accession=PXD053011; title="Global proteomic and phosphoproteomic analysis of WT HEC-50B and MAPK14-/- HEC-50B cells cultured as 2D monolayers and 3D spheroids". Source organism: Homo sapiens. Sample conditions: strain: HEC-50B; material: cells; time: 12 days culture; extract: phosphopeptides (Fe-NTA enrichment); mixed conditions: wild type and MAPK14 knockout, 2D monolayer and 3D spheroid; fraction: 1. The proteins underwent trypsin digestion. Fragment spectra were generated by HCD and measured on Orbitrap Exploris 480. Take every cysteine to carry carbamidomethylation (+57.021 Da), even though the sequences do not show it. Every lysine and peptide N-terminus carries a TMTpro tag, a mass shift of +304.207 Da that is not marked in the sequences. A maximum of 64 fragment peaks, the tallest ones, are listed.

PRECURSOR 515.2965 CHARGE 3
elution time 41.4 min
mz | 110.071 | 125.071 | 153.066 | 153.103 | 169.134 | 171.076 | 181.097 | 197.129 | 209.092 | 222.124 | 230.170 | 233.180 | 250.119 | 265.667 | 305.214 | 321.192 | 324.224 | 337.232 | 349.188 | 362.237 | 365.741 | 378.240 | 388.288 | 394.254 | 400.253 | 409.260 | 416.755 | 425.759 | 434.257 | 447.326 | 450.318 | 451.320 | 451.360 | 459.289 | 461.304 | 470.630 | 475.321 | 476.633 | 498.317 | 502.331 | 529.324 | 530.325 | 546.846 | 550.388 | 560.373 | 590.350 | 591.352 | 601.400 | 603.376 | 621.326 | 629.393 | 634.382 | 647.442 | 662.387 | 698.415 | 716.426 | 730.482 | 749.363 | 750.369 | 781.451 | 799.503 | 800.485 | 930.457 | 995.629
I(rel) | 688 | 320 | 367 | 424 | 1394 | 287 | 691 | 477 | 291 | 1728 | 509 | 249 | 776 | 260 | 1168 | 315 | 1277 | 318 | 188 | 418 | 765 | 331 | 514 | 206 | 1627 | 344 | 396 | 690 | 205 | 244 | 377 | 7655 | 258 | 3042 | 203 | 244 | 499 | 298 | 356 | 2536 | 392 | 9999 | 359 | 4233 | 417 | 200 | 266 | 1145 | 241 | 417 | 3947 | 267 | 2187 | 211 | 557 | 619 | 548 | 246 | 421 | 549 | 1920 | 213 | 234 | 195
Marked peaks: 451.320: y(1) +K | 550.388: y(2) +V | 647.442: y(3) +P | 324.224: y(3)^2 | 459.289: b(2) +PG | 530.325: b(3) +A | 629.393: b(4) +V | 716.426: b(5) +S | 730.482: y(4)-98 | 365.741: y(4)-98^2 | 409.260: y(5)-98^2 | 698.415: b(5)-18 | 502.331: a(3) | 601.400: a(4) | 169.134: internal PV-28 | 197.129: internal PV | 305.214: intact tag
Peptide: PGAVST[+79.9663]PVK
Match confidence: 0.99
Mods: phosphorylation on T6; Elemental formula: C54[13C]14H117N12[15N]4O21P; Bond coverage: 7 of 8; Protein: Tight junction protein 1 (TJP1, Q07157); Residues: 349-357; Species: Homo sapiens; Measured neutral mass: 1542.868 Da; Order taken from the database: P1-G2